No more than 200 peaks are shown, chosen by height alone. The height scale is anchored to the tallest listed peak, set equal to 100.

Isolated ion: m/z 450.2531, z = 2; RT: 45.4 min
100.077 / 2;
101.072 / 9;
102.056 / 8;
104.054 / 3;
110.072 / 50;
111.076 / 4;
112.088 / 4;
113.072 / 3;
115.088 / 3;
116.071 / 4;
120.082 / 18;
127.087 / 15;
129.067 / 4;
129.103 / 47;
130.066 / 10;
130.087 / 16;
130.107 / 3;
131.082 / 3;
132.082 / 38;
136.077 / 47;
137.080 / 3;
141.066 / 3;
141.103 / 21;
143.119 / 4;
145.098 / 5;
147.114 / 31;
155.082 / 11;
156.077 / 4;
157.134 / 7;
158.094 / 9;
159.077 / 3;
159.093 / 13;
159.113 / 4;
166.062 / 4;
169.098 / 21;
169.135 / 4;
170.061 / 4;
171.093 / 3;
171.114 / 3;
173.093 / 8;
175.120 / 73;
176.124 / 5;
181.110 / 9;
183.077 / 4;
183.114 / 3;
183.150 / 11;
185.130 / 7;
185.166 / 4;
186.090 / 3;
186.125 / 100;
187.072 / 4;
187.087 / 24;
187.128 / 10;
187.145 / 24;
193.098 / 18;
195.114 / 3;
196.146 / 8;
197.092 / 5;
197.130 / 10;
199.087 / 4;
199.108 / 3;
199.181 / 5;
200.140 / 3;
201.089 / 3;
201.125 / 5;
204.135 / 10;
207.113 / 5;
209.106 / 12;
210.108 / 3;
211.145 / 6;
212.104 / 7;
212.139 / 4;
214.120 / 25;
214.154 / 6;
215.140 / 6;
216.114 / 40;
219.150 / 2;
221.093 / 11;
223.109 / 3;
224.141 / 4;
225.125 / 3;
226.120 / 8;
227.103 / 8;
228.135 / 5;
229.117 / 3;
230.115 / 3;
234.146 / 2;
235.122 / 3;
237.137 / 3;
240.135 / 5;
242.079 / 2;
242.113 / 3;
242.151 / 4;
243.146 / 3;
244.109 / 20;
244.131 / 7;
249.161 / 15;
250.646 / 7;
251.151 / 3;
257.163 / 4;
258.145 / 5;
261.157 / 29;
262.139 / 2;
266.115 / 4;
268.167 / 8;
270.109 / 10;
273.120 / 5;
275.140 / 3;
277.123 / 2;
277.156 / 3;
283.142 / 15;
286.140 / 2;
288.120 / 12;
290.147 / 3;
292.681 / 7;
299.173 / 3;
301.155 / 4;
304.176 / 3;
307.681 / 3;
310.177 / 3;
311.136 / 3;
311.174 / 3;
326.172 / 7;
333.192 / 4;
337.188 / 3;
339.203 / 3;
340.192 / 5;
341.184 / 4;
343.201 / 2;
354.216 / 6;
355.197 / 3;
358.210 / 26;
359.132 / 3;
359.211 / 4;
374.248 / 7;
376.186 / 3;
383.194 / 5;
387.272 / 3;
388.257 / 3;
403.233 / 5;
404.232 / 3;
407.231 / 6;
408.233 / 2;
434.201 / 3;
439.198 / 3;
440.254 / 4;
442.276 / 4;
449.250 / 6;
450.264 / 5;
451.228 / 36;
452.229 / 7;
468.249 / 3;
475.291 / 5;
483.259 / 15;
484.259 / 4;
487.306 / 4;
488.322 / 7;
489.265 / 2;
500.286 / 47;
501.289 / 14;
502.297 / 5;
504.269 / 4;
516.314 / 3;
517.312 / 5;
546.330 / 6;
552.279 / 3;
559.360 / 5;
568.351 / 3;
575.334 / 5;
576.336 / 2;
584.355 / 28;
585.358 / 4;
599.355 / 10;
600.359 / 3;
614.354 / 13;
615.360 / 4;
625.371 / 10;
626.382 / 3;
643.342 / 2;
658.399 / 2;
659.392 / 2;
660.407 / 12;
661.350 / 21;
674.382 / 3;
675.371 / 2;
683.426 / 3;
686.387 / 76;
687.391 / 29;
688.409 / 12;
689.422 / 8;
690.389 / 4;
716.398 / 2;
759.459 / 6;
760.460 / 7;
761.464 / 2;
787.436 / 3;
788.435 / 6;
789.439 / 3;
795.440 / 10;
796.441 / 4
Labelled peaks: y1 = 175.120, y2 = 290.147, y3 = 403.233, y4 = 500.286, y4^2+ = 250.646, y5 = 599.355, y6 = 686.387, b2 = 214.120, b3 = 301.155, y1-17 = 158.094, y2-17 = 273.120, y4-17 = 483.259, b2-17 = 197.092, b3-18 = 283.142, b4-17 = 383.194, a2 = 186.125, internal PLD = 326.172, immonium R-17 = 112.088, y1 isotope = 176.124, a2 isotope = 187.128, y4-17 isotope = 484.259, y4 isotope = 501.289, y5 isotope = 600.359, y6 isotope = 687.391
Sequence: NVSVPLDR
P(correct): 99%
PTMs: none
Molecular formula: C38H66N12O13
Error: +4.9 ppm
Share of listed intensity explained: 26%
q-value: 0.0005
Order not shown by the fragments: N1-V2

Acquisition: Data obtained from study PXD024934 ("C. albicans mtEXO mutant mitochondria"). The specimen is from Candida albicans. Experimental condition: material: isolated mitochondria; extract: FASP trypsin digest. Enzymatic digestion was performed using trypsin. MS instrument: LTQ Orbitrap Elite | fragmentation: HCD.